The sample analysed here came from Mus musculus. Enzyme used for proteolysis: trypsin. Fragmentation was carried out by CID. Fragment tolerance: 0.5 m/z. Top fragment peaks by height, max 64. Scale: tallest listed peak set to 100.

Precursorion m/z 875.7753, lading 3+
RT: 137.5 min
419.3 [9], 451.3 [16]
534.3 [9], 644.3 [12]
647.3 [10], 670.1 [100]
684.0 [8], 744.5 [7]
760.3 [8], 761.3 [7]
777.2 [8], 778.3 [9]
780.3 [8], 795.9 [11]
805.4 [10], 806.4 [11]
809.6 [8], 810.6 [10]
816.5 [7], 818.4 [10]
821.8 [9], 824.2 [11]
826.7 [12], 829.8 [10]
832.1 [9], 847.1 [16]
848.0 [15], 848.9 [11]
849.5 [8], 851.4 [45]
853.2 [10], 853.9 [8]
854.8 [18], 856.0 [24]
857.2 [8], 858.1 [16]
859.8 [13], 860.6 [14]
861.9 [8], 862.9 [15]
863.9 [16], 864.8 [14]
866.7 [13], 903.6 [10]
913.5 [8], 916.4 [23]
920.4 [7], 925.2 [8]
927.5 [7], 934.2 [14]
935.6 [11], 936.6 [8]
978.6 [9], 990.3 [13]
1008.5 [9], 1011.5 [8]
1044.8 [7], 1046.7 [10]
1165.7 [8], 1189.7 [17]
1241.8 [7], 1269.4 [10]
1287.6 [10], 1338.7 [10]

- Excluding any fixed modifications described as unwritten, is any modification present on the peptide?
  Yes: a TMTpro tag on the N-terminus and phosphorylation on T9.

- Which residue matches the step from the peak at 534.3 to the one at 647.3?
  With a residue mass of 113.1, leucine or isoleucine (L/I) matches the gap of 113.0.

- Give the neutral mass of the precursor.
  Applying (m/z − 1.00728) × 3 yields 2624.304 Da.

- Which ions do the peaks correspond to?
  y12^2 (670.1); b9-H3PO4 (1189.7); b13^2 (862.9); b16^2 (990.3); y14^2 (795.9); b9 (1287.6); y5 (647.3); y12 (1338.7); b17^2 (1046.7); y3 (419.3); y4 (534.3); b6 (978.6); b5 (849.5); b10-H2O^2 (684.0); y11 (1241.8)

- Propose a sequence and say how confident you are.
  (tmtpro)-LSQTDEGAT(ph)PPIEAALLDFPR - 95%

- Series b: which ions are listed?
  b5, b6, b9, b13, b16 and b17.

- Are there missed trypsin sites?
  The peptide contains none.

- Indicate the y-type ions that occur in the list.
  y3, y4, y5, y11, y12 and y14.